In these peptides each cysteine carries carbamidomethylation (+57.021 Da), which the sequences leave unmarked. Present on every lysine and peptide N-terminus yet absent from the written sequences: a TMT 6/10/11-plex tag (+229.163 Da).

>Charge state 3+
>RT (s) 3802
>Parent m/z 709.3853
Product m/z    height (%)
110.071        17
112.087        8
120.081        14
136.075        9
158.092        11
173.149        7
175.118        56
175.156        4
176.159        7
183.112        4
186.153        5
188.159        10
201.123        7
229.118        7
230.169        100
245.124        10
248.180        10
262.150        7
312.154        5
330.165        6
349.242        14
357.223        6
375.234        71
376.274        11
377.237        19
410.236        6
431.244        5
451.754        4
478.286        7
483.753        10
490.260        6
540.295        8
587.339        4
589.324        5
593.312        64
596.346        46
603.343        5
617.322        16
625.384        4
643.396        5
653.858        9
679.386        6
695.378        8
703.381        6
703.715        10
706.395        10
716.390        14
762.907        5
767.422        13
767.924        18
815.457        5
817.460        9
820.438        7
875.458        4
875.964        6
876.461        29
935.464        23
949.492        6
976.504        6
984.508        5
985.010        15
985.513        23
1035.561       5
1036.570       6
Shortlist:
1) FTDINDSSGKLDLSR | firm, 99%
Mods: only the fixed ones; Formula: C86[13C]8H154N22[15N]2O31; Monoisotopic mass: 2125.1421 Da; Precursor mass error: -3.8 ppm; Matched intensity: 71%; Cleavages seen: 11 of 14; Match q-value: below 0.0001; Source protein: WW domain-containing oxidoreductase (Wwox, Q91WL8); Stretches of unproven order: S7-K10
What each peak is:
175.12  y1
262.15  y2
375.23  y3
490.26  y4
603.34  y5
596.35  y9++
653.86  y10++
767.42  y12++
875.46  y14++
377.24  b1
478.29  b2
593.31  b3
706.40  b4
820.44  b5
935.46  b6
876.46  b12++
158.09  y1-NH3
245.12  y2-NH3
357.22  y3-H2O
587.34  y9-H2O++
349.24  a1
703.38  parent-H2O+++
703.72  parent-NH3+++
183.11  LS-H2O internal
201.12  LS internal
229.12  DI internal
312.15  TDI-H2O internal
330.17  TDI internal
643.40  GKLD internal
112.09  imm. R-NH3
120.08  imm. F
230.17  cleaved tag
767.92  y12++ isotope
875.96  y14++ isotope

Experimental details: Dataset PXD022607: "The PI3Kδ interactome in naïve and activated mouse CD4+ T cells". The sample material stems from Mus musculus. Conditions of this sample: material: CD4+ T cell blasts; extract: streptavidin affinity purification; mixed: p110δ-AviTag vs control pull-down, unstimulated vs TCR-stimulated. The proteins had been digested by trypsin. The mass spectrometer used was Q Exactive Plus, with HCD as the fragmentation method.